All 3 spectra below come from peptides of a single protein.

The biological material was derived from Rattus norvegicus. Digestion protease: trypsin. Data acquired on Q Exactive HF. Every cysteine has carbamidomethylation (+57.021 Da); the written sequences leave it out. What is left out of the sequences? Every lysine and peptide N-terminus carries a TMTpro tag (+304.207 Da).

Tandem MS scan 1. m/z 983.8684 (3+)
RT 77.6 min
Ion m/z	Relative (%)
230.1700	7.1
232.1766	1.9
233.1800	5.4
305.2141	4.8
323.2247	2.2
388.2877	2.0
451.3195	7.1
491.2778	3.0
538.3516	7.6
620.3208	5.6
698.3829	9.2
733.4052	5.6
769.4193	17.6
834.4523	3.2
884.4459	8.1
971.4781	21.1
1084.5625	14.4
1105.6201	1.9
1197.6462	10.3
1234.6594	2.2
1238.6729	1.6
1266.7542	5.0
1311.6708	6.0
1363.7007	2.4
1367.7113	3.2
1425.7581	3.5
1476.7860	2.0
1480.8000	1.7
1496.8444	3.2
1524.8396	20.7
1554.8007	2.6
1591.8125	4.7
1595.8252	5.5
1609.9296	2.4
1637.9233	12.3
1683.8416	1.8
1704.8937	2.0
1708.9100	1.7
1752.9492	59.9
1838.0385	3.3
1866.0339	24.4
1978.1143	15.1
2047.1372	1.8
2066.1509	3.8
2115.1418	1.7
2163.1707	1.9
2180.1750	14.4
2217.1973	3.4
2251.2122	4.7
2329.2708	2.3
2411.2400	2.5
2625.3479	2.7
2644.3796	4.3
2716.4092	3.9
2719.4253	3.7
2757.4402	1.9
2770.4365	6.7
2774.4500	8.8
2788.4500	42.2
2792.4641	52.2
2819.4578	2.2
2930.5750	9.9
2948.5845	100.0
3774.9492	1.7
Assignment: GEEITKEEIDILSDACSK
Confidence: very strong, 99%
Annotated peaks: 305.2141 -> intact tag; 451.3195 -> y1; 491.2778 -> b2; 538.3516 -> y2; 620.3208 -> b3; 698.3829 -> y3; 733.4052 -> b4; 769.4193 -> y4; 834.4523 -> b5; 884.4459 -> y5; 971.4781 -> y6; 1084.5625 -> y7; 1197.6462 -> y8; 1266.7542 -> b6; 1425.7581 -> y10; 1496.8444 -> a8; 1524.8396 -> b8; 1554.8007 -> y11; 1609.9296 -> a9; 1637.9233 -> b9; 1683.8416 -> y12; 1752.9492 -> b10; 1838.0385 -> a11; 1866.0339 -> b11; 2066.1509 -> b13; 2163.1707 -> b14-H2O; 2217.1973 -> y14

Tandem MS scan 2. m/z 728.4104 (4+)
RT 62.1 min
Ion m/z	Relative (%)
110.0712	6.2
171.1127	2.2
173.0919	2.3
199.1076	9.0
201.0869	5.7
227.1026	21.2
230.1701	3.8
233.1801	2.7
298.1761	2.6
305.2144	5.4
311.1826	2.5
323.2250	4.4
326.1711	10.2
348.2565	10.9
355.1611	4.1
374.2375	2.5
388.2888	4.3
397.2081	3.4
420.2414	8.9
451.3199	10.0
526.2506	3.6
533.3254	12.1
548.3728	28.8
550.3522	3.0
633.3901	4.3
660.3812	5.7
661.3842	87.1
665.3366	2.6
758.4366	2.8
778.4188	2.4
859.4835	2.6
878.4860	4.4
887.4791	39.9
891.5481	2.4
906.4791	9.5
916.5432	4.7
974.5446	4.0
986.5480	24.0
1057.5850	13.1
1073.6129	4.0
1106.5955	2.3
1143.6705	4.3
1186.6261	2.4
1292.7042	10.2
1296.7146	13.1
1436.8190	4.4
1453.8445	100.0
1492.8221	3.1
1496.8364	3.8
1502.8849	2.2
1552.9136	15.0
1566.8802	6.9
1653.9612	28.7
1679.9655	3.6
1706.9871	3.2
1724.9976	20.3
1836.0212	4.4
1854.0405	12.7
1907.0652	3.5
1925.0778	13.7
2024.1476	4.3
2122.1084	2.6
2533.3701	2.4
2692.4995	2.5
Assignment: DIQPEVAEATVPGRPGAELQPK
Confidence: very strong, 99%
Annotated peaks: 171.1127 -> internal-VA; 173.0919 -> internal-AT; 199.1076 -> internal-PE-CO; 201.0869 -> internal-AE; 227.1026 -> internal-PE; 298.1761 -> internal-TVP; 305.2144 -> intact tag; 311.1826 -> internal-PGR; 326.1711 -> internal-PEV; 355.1611 -> internal-QPE; 397.2081 -> internal-PEVA; 420.2414 -> b1; 451.3199 -> y1; 526.2506 -> internal-PEVAE; 533.3254 -> b2; 548.3728 -> y2; 633.3901 -> a3; 661.3842 -> b3; 758.4366 -> b4; 859.4835 -> a5; 887.4791 -> b5; 986.5480 -> b6; 1057.5850 -> b7; 1143.6705 -> y8; 1186.6261 -> b8; 1436.8190 -> y11-NH3; 1453.8445 -> y11; 1552.9136 -> y12; 1653.9612 -> y13; 1706.9871 -> y14-H2O; 1724.9976 -> y14; 1836.0212 -> y15-H2O; 1854.0405 -> y15; 1907.0652 -> y16-H2O; 1925.0778 -> y16; 2024.1476 -> y17; 2122.1084 -> b18

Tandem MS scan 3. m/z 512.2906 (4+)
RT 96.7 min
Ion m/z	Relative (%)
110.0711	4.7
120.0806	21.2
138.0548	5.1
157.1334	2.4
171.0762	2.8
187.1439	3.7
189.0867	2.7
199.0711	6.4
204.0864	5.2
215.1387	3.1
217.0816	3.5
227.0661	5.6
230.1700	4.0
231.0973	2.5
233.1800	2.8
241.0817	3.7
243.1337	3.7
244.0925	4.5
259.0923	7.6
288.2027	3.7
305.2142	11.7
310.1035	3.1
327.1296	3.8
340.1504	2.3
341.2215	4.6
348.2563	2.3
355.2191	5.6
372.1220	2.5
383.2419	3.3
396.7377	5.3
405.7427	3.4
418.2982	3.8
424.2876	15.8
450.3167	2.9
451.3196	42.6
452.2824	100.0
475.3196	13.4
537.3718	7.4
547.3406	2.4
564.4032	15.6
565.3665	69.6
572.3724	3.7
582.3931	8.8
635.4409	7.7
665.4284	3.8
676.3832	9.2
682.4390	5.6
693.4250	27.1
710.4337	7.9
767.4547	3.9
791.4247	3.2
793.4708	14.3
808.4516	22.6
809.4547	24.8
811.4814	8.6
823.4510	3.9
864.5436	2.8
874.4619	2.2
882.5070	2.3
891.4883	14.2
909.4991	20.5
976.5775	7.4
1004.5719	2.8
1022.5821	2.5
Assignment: FLQDTIEEMALK
Confidence: very strong, 99%
Annotated peaks: 120.0806 -> Imm-F; 187.1439 -> internal-TI-CO; 189.0867 -> internal-DT-CO; 199.0711 -> internal-DT-H2O; 215.1387 -> internal-TI; 217.0816 -> internal-DT; 231.0973 -> internal-EE-CO; 241.0817 -> internal-EE-H2O; 243.1337 -> internal-IE; 244.0925 -> internal-QD; 259.0923 -> internal-EE; 305.2142 -> intact tag; 424.2876 -> a1; 451.3196 -> y1; 452.2824 -> b1; 537.3718 -> a2; 564.4032 -> y2; 565.3665 -> b2; 635.4409 -> y3; 665.4284 -> a3; 693.4250 -> b3; 791.4247 -> b4-NH3; 808.4516 -> b4; 891.4883 -> b5-H2O; 909.4991 -> b5; 1004.5719 -> b6-H2O; 1022.5821 -> b6

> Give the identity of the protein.
Mitochondrial proton/calcium exchanger protein (Letm1, Q5XIN6).

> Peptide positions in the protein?
FLQDTIEEMALK (262-273), DIQPEVAEATVPGRPGAELQPK (492-513), GEEITKEEIDILSDACSK (536-553).

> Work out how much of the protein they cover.
The protein has 739 residues and they cover 52 of them (7%).